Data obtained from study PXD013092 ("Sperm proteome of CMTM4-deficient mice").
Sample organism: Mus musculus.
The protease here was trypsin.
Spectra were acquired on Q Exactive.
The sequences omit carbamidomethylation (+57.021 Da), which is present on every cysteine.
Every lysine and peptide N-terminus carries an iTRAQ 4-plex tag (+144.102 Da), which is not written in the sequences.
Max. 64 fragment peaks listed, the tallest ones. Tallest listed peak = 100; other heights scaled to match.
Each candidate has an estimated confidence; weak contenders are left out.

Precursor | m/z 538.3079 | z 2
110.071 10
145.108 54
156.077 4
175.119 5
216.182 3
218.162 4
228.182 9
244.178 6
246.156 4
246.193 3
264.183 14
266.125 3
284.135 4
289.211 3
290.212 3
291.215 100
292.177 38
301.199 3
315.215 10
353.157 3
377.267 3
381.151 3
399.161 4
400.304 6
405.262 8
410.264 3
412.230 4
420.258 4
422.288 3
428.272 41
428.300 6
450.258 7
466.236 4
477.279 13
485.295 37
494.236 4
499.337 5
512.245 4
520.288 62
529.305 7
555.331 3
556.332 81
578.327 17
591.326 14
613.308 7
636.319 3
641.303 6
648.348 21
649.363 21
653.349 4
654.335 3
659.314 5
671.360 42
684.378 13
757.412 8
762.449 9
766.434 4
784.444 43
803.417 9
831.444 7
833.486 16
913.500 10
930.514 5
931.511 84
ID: FLDAGHK 99%
Modified residues: only the fixed ones; Calculated mass: 1074.6066 Da; Intensity explained: 63%; Taxon: Mus musculus; Measured neutral mass: 1074.601 Da
Assignments: Imm-H (110.07), whole tag (145.11), a1 (264.18), int. AGH (266.13), y1 (291.22), b1 (292.18), a2 (377.27), int. DAGH (381.15), b2 (405.26), y2-H2O (410.26), y2 (428.27), y3 (485.30), b3 (520.29), precursor-H2O^2 (529.31), y4 (556.33), b4 (591.33), b5 (648.35), y5-H2O (653.35), y5-NH3 (654.34), y5 (671.36), y6-H2O (766.43), y6 (784.44)